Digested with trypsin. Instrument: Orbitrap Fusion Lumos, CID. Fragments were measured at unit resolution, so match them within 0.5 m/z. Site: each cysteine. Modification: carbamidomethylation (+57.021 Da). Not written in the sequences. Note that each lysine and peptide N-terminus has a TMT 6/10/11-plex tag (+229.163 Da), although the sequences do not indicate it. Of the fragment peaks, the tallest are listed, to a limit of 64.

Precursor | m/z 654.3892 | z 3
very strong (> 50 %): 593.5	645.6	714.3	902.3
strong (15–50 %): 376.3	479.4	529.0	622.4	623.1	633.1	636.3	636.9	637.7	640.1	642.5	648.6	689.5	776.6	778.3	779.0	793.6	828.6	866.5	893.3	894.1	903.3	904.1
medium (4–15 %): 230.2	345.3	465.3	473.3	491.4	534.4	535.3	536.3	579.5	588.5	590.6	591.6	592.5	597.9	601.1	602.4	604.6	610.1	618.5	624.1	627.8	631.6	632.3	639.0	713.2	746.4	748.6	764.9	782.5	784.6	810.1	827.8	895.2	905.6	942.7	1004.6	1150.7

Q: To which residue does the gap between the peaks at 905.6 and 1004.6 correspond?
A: That is a gap of 99.0, so it matches valine (V) (residue mass 99.1).

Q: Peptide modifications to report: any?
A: No modifications to list.

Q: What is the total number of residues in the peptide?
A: Length: 11 residues.

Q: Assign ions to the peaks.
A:
593.5 → b6++
479.4 → b4++
636.9 → b7++
793.6 → b10++
376.3 → y1
648.6 → precursor-H2O+++
689.5 → y4
529.0 → b5++
776.6 → y5
622.4 → y9-H2O++
828.6 → b3
905.6 → y6
592.5 → y3
810.1 → y10++
631.6 → y9++
1004.6 → y7
491.4 → y2
473.3 → y2-H2O
345.3 → y4++
784.6 → b10-H2O++

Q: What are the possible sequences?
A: IKQEVESPTDK
Assignment confidence: 99%
Other possibilities: none close